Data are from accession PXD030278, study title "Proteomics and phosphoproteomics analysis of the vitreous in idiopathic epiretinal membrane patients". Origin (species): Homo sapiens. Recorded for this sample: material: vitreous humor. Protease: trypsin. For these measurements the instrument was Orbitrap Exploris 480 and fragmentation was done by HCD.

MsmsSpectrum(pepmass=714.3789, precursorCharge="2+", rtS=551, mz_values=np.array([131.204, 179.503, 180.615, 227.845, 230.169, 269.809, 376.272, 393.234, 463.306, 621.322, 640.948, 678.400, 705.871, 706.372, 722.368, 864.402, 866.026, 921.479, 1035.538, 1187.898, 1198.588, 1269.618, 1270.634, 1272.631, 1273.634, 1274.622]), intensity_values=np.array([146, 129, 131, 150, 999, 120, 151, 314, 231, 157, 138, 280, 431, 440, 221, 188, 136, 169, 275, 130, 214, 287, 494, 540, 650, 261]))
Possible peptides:
* [+229.1629]-YNNENTSK[+229.1629]: 99%
Modified residues: a TMT 6/10/11-plex tag on the N-terminus and a TMT 6/10/11-plex tag on K8 | Elemental formula: C55[13C]8H100N14[15N]2O21 | Calculated mass: 1426.7458 Da | Matched intensity: 49% | Bond coverage: 7 of 7 | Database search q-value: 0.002 | Organism: Homo sapiens | Residues whose order the peaks leave open: none
What each peak is:
- whole tag, 230.169
- parent-17^2 M+1, 706.372
- parent-17^2, 705.871
- b1, 393.234
- y4, 678.400
- y7, 1035.538
- y2, 463.306
- b5, 864.402
- y6, 921.479
- b3, 621.322
- y1, 376.272